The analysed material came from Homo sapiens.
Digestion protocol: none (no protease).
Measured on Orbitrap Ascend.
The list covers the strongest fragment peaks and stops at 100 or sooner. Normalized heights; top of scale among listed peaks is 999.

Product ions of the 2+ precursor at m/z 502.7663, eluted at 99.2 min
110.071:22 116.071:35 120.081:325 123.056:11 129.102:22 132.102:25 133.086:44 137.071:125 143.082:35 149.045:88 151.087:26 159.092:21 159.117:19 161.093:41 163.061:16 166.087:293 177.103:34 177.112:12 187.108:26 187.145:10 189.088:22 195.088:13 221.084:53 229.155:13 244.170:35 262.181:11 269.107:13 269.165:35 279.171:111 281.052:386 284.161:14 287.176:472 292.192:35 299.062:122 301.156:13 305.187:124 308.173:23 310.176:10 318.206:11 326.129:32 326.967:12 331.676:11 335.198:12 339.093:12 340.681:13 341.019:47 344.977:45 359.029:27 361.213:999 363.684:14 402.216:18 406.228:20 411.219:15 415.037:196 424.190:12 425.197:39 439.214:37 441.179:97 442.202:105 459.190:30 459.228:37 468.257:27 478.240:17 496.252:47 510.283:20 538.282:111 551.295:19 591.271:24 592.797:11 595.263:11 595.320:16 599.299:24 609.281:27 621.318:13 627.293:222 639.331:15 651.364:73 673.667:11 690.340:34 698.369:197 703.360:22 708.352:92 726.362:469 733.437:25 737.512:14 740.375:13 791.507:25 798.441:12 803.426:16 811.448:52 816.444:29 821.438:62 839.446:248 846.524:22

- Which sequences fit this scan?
  STLGHMVLF
Conf.: very strong, 99%
Competing matches: n/a

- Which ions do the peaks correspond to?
  immonium H (110.07) | immonium F (120.08) | a2 (161.09) | y1 (166.09) | b2 (189.09) | y2 (279.17) | b3-H2O (284.16) | internal-LGH (308.17) | internal-GHM (326.13) | b7(2+) (363.68) | b8-H2O(2+) (411.22) | internal-GHMV (425.20) | internal-LGHM (439.21) | a5 (468.26) | b5-H2O (478.24) | b5 (496.25) | a6 (599.30) | b6-H2O (609.28) | b6 (627.29) | a7 (698.37) | y6 (703.36) | b7-H2O (708.35) | b7 (726.36) | a8 (811.45) | y7 (816.44) | b8-H2O (821.44) | b8 (839.45)